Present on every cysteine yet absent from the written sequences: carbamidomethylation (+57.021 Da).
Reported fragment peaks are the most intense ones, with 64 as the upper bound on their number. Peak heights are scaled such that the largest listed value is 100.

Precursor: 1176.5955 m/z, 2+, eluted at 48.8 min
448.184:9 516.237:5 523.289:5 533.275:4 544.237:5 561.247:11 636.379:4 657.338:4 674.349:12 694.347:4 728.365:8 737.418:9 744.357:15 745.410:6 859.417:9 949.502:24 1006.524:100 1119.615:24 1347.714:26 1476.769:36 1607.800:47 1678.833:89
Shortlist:
  NAFDLLAMEDLIGPDTLNYVK [0.99]
Mods: none
Chemical formula: C106H166N24O34S
Theoretical neutral mass: 2351.1719 Da
Precursor error: +1.9 ppm
Explained intensity: 89%
Bonds covered: 11 of 20
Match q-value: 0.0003
Observed mass: 2351.176 Da
Order not fixed by the main ion series: N1-D4, D10-L11, P14-D15, N18-K21
Assignments: b4 448.18 | y4 523.29 | b5-17 544.24 | y5 636.38 | b6 674.35 | b7-17 728.37 | y6 737.42 | b8-17 859.42 | y8 949.50 | y9 1006.52 | y10 1119.62 | y12 1347.71 | y13 1476.77 | y14 1607.80 | y15 1678.83

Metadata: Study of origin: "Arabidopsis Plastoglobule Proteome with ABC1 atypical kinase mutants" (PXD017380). Sample organism: Arabidopsis thaliana. Peptides were produced with trypsin as the protease. For these measurements the instrument was Q Exactive.